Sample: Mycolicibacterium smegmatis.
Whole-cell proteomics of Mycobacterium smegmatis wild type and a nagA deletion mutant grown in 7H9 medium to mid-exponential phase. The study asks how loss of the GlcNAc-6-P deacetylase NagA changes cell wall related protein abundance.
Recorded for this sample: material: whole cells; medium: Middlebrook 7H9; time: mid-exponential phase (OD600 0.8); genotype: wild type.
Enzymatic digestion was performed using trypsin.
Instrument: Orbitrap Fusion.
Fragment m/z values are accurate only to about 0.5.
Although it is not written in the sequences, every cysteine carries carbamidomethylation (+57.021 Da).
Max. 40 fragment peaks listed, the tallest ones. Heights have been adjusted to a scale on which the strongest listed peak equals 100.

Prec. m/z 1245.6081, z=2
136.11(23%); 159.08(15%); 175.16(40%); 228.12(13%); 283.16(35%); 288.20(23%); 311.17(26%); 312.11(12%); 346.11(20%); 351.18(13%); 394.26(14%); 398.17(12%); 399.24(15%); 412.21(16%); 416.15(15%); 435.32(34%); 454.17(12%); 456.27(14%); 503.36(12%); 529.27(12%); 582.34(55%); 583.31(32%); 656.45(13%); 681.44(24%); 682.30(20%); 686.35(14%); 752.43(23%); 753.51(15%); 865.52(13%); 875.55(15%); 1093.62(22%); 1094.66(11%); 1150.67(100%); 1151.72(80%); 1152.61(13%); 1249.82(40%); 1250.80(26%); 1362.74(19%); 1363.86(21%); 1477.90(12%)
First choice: FYTEDGNWDLVGNNLAVFFIR
Reliability: firm, 99%
Modifications: none
Calculated mass: 2489.2016 Da
Error: +0.0 ppm
Intensity explained: 70%
Backbone bonds with an ion: 15 of 20
Protein: catalase (MSMEI_6071, I7GAC8)
Species: Mycolicibacterium smegmatis
Order taken from the database: F1-Y2, E4-D5, G6-W8
Fragment matches: 136.11 is Y immonium; 159.08 is W immonium; 175.16 is y1; 283.16 is a2; 288.20 is y2; 311.17 is b2; 394.26 is b3-H2O; 412.21 is b3; 435.32 is y3; 582.34 is y4; 656.45 is b5; 681.44 is y5; 752.43 is y6; 865.52 is y7; 1093.62 is y9; 1094.66 is y9 M+1; 1150.67 is y10; 1151.72 is y10 M+1; 1249.82 is y11; 1250.80 is y11 M+1; 1362.74 is y12; 1477.90 is y13